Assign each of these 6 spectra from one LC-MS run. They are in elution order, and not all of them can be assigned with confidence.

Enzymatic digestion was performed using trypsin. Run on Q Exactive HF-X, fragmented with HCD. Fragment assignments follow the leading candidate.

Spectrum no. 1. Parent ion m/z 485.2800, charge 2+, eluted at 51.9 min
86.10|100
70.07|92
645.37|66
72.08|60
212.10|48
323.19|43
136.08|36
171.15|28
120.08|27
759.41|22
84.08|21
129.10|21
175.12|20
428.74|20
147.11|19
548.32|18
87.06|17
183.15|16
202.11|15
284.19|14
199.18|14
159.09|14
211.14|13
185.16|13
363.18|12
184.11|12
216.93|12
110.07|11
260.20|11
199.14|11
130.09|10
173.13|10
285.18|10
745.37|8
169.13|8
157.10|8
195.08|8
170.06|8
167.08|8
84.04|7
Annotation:
86.10 → imm L/I
70.07 → imm P
645.37 → y5+
212.10 → internal PN
323.19 → y5++
136.08 → imm Y
759.41 → y6+
175.12 → y1+
428.74 → y7++
548.32 → y4+
87.06 → imm N
183.15 → a2+
211.14 → b2+
184.11 → internal PN-CO
Assignment: LPNPPLYR (85%); another sequence or form (15%)
Chemical formula: C46H72N12O11
Calculated mass: 968.5444 Da
Precursor mass error: +1.1 ppm
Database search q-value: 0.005
Precursor neutral mass: 968.545 Da

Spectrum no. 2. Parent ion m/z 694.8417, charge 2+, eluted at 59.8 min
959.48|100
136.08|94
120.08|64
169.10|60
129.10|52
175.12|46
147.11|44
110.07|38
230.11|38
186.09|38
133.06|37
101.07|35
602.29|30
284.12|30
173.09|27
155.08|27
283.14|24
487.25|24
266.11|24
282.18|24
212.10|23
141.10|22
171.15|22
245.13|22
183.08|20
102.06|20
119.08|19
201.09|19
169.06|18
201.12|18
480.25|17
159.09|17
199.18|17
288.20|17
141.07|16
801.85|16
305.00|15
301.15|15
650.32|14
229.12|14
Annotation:
959.48 → y7+
136.08 → imm Y
120.08 → imm F
129.10 → y1-H2O+
147.11 → y1+
101.07 → imm Q
602.29 → y4+
284.12 → b3-H2O+
173.09 → a2+
283.14 → internal ATQ-H2O
487.25 → internal PFIE
183.08 → b2-H2O+
102.06 → a1+
201.09 → b2+
480.25 → y7++
301.15 → internal ATQ
650.32 → internal PFIEY
Assignment: EATQPFIEYYK (65%); another sequence or form (35%)
Precursor neutral mass: 1387.669 Da

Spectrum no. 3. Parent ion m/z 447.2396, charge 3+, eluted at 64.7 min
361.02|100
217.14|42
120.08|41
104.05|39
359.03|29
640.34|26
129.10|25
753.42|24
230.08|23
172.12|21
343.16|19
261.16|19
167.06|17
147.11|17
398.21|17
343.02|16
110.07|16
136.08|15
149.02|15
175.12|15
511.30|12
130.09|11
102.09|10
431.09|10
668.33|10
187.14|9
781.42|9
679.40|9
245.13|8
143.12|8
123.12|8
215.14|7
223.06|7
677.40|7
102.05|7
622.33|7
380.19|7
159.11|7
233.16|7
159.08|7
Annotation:
217.14 → a2+
104.05 → imm M
640.34 → y5+
129.10 → y1-H2O+
753.42 → y6+
343.16 → internal LDN
261.16 → y2+
147.11 → y1+
398.21 → y3+
110.07 → imm H
511.30 → y4+
130.09 → y1-NH3+
245.13 → b2+
102.05 → imm E
622.33 → y5-H2O+
380.19 → internal ELH
Assignment: MLDNLLELHNK (99%)
Chemical formula: C58H98N16O18S
Calculated mass: 1338.6966 Da
Precursor mass error: +0.3 ppm
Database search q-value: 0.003
Precursor neutral mass: 1338.697 Da

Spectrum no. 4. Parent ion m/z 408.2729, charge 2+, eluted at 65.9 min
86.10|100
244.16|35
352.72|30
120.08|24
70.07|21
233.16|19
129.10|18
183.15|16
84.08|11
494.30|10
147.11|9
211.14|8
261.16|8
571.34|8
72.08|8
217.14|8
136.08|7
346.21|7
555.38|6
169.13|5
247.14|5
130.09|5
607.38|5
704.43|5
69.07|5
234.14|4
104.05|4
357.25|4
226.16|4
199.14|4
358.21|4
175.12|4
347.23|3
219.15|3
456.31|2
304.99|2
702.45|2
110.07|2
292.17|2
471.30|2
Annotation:
86.10 → imm L/I
244.16 → y2+
120.08 → imm F
70.07 → imm P
233.16 → a2+
129.10 → y1-H2O+
183.15 → internal IP-CO
84.08 → imm K-NH3
147.11 → y1+
211.14 → internal IP
261.16 → b2+
72.08 → imm V
346.21 → internal FVV
555.38 → y5+
247.14 → internal FV
130.09 → y1-NH3+
357.25 → y3+
226.16 → y2-H2O+
199.14 → internal VV
219.15 → internal FV-CO
456.31 → y4+
702.45 → y6+
Assignment: IFVVIPK (95%)
Chemical formula: C42H70N8O8
Calculated mass: 814.5317 Da
Precursor mass error: -0.5 ppm
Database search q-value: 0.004
Precursor neutral mass: 814.531 Da

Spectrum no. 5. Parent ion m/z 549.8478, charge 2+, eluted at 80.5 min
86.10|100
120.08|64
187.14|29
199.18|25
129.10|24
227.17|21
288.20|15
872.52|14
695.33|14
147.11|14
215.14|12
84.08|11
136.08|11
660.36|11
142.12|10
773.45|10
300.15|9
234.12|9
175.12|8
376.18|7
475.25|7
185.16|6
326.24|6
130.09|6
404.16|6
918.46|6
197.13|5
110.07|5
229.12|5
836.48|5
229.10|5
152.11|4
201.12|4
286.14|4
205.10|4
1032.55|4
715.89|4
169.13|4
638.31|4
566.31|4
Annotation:
86.10 → imm L/I
199.18 → a2+
227.17 → b2+
288.20 → y2+
872.52 → y8+
660.36 → y6+
773.45 → y7+
175.12 → y1+
326.24 → b3+
229.12 → internal DL
201.12 → internal IS
286.14 → internal IGD
Assignment: IIVISIGDLR (85%); another sequence or form (15%)
Chemical formula: C50H91N13O14
Calculated mass: 1097.6808 Da
Precursor mass error: +0.2 ppm
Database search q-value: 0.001
Precursor neutral mass: 1097.681 Da

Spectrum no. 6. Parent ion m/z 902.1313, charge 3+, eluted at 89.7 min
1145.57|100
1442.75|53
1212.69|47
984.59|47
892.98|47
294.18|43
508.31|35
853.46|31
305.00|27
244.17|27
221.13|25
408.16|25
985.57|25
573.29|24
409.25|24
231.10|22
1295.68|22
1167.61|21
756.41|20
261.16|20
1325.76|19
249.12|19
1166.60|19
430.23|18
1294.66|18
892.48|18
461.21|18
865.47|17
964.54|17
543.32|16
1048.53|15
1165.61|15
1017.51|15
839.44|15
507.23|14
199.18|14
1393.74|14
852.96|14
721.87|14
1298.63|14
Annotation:
1145.57 → y10+
1442.75 → y13+
853.46 → b8+
408.16 → internal PYM[Oxidation]
573.29 → y10++
1295.68 → b12-CH4SO+
756.41 → b7+
1048.53 → y9+
199.18 → a2+
721.87 → y13++
Assignment: IIIETDAPYM[Oxidation]VPSLPLSQLDETSR (60%); another sequence or form (40%)
Precursor neutral mass: 2703.372 Da